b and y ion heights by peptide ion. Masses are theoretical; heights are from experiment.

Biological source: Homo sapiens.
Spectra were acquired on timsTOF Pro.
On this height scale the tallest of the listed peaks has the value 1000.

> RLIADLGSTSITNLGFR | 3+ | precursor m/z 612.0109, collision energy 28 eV
-----
379.209 / 782 = y3
383.277 / 641 = b3
454.314 / 577 = b4
492.293 / 1000 = y4
606.336 / 539 = y5
614.848 / 385 = b12^2
682.425 / 333 = b6
707.383 / 449 = y6
728.412 / 115 = b14^2
739.446 / 333 = b7
820.468 / 564 = y7
826.478 / 461 = b8
907.500 / 577 = y8
927.526 / 423 = b9
1014.558 / 115 = b10
-----

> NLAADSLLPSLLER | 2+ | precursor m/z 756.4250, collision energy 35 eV
-----
299.171 / 762 = b3
304.162 / 698 = y2
370.208 / 159 = b4
485.235 / 381 = b5
617.362 / 381 = y5
685.352 / 317 = b7
714.414 / 1000 = y6
798.436 / 428 = b8
827.499 / 365 = y7
1027.615 / 317 = y9
1142.642 / 317 = y10
1213.679 / 746 = y11
1284.716 / 540 = y12
-----

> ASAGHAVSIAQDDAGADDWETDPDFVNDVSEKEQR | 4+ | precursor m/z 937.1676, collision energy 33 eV
-----
497.259 / 719 = b11^2
554.773 / 430 = b12^2
594.299 / 158 = b7
612.286 / 1000 = b13^2
647.805 / 79 = b14^2
676.315 / 544 = b15^2
711.834 / 88 = b16^2
769.348 / 167 = b17^2
776.390 / 96 = y6
794.416 / 386 = b9
826.861 / 228 = b18^2
889.913 / 342 = y15^2
919.901 / 790 = b19^2
954.435 / 263 = y16^2
984.422 / 404 = b20^2
993.511 / 342 = b11
1104.988 / 658 = y18^2
1162.501 / 693 = y19^2
1198.499 / 825 = b24^2
1226.530 / 88 = y21^2
1262.049 / 438 = y22^2
1351.624 / 316 = b15
1422.661 / 167 = b16
1562.745 / 202 = y13
-----